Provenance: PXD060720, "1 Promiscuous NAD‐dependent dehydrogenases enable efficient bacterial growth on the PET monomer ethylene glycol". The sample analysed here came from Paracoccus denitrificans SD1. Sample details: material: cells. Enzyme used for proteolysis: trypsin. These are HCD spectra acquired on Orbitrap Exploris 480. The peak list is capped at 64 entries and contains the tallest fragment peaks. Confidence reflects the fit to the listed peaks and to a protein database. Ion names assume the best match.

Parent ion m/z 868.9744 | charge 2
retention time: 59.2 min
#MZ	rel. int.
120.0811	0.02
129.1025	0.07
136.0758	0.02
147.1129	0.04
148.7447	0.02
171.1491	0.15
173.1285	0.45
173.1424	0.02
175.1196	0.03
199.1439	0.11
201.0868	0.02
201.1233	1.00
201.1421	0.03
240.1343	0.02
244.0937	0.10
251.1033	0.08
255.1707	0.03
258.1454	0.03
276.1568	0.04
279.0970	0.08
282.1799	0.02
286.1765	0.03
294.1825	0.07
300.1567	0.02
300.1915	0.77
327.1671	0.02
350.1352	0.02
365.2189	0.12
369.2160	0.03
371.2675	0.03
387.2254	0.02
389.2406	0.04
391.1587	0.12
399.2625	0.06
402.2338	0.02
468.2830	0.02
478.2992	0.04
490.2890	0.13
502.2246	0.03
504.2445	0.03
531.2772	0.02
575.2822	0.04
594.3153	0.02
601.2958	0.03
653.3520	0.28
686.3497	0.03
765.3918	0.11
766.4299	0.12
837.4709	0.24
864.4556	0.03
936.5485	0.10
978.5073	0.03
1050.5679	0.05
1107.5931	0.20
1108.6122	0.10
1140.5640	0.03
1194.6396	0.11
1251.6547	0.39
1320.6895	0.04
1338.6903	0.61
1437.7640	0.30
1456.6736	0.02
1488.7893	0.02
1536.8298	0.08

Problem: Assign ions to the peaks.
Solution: 147.1129 (y(1)+), 276.1568 (y(2)+), 389.2406 (y(3)+), 490.2890 (y(4)+), 653.3520 (y(5)+), 766.4299 (y(6)+), 837.4709 (y(7)+), 936.5485 (y(8)+), 1107.5931 (y(10)+), 1194.6396 (y(11)+), 1251.6547 (y(12)+), 1338.6903 (y(13)+), 1437.7640 (y(14)+), 1536.8298 (y(15)+), 201.1233 (b(2)+), 300.1915 (b(3)+), 399.2625 (b(4)+), 129.1025 (y(1)-H2O+), 258.1454 (y(2)-H2O+), 1320.6895 (y(13)-H2O+), 282.1799 (b(3)-H2O+), 468.2830 (b(5)-H2O+), 173.1285 (a(2)+), 371.2675 (a(4)+), 171.1491 (int(VV-CO)), 199.1439 (int(VV)), 286.1765 (int(VVS)), 136.0758 (Y immonium)

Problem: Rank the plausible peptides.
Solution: TVVVSGSGNVAIYTIEK
Confidence in the match: 0.99
Alternative assignments: none in contention